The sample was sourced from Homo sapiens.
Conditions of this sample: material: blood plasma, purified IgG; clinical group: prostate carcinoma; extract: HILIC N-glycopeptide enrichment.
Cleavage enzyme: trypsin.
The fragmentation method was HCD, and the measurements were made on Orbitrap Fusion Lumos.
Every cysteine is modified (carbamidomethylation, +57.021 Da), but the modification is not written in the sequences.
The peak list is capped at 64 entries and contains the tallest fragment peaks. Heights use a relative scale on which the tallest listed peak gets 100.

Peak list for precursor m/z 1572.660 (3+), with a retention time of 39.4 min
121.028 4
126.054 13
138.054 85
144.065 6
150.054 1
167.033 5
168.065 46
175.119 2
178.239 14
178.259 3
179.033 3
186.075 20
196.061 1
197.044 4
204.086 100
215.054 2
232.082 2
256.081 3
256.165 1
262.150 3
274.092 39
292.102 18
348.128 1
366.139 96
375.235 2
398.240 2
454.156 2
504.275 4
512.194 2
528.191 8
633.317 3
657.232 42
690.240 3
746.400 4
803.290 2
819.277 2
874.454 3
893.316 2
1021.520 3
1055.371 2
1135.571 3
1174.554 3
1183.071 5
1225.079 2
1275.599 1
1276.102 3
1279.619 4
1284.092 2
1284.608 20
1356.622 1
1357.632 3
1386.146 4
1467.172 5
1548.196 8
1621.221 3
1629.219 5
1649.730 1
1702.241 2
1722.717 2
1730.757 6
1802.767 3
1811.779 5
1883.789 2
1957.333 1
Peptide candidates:
#1 AALAAFNAQNN[+2350.8304]GSNFQLEEISR (90%)
Monoisotopic mass: 4714.9762 Da | Share of listed intensity explained: 84% | Bonds covered: 12 of 21 | Source protein: Alpha-2-HS-glycoprotein (AHSG, P02765) | Taxon: Homo sapiens | Observed mass: 4714.958 Da | Order not shown by the fragments: A1-L3, F6-N11, G12-S13
Explained peaks:
121.028 4 ?
126.054 13 ?
138.054 85 HexNAc fragment oxonium
144.065 6 HexNAc fragment oxonium
150.054 1 ?
167.033 5 ?
168.065 46 HexNAc-2H2O oxonium
175.119 2 y1
178.239 14 ?
178.259 3 ?
179.033 3 ?
186.075 20 HexNAc-H2O oxonium
196.061 1 ?
197.044 4 ?
204.086 100 HexNAc oxonium
215.054 2 ?
232.082 2 ?
256.081 3 ?
256.165 1 b3
262.150 3 y2
274.092 39 NeuAc-H2O oxonium
292.102 18 NeuAc oxonium
348.128 1 ?
366.139 96 HexHexNAc oxonium
375.235 2 y3
398.240 2 b5
454.156 2 ?
504.275 4 y4
512.194 2 HexHexNAcFuc oxonium
528.191 8 Hex2HexNAc oxonium
633.317 3 y5
657.232 42 HexHexNAcNeuAc oxonium
690.240 3 ?
746.400 4 y6
803.290 2 ?
819.277 2 ?
874.454 3 y7
893.316 2 ?
1021.520 3 y8
1055.371 2 ?
1135.571 3 y9
1174.554 3 ?
1183.071 5 Y0(2+)
1225.079 2 ?
1275.599 1 ?
1276.102 3 ?
1279.619 4 y11
1284.092 2 ?
1284.608 20 Y1(2+)
1356.622 1 ?
1357.632 3 Y1+Fuc(2+)
1386.146 4 Y2(2+)
1467.172 5 Y3(2+)
1548.196 8 Y4(2+)
1621.221 3 ?
1629.219 5 Y5(2+)
1649.730 1 ?
1702.241 2 ?
1722.717 2 ?
1730.757 6 ?
1802.767 3 ?
1811.779 5 ?
1883.789 2 ?
1957.333 1 ?